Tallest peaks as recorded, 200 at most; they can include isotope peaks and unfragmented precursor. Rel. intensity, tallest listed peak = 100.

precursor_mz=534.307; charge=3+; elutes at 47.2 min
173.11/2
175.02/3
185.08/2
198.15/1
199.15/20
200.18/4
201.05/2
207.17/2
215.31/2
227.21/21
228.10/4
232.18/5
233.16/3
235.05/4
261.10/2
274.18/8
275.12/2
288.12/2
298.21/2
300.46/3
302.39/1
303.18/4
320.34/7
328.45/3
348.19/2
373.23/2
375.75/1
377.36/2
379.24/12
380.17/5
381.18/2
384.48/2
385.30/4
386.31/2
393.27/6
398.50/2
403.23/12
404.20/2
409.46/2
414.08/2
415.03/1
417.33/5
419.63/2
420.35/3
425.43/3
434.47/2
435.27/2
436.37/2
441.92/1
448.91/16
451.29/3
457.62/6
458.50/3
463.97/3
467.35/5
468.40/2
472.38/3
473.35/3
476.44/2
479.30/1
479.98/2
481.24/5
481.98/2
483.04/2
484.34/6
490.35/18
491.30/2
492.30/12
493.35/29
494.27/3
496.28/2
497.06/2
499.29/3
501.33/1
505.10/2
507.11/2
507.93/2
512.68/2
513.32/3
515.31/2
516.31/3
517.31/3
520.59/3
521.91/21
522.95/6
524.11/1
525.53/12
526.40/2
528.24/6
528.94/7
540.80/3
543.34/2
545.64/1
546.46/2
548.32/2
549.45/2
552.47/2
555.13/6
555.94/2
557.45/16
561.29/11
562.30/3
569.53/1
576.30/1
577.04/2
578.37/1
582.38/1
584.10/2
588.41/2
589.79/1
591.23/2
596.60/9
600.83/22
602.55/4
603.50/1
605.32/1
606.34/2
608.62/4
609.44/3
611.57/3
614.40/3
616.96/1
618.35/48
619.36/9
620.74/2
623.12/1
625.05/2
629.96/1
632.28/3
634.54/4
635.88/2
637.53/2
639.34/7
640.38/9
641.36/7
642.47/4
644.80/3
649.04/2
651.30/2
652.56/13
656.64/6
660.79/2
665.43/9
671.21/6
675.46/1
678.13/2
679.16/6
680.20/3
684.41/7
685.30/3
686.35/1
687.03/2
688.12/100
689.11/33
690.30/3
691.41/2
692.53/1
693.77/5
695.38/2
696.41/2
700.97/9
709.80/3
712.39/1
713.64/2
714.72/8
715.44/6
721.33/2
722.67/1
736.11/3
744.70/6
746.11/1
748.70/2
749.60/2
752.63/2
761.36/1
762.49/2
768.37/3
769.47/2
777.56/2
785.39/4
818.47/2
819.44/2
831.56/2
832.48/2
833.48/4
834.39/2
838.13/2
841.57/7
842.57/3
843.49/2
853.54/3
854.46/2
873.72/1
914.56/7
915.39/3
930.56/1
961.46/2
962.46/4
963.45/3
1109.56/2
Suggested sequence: IIASGGISTLEDLRR (0.90)
Modified residues: none
Monoisotopic mass: 1599.8944 Da
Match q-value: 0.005
Protein: 1-(5-phosphoribosyl)-5-[(5-phosphoribosylamino)methylideneamino] imidazole-4-carboxamide isomerase (hisA, U1FEH9)
Species: Cutibacterium granulosum
Matched peaks:
175.02: y1
652.56: y12²⁺
688.12: y13²⁺
227.21: b2
298.21: b3
385.30: b4
499.29: b6
521.91: b11²⁺
199.15: a2

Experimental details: Origin (species): Cutibacterium granulosum DSM 20700. Digest: trypsin. Instrument: Orbitrap Fusion Lumos (fragmentation by CID). MS2 resolution: low (0.5 m/z tolerance).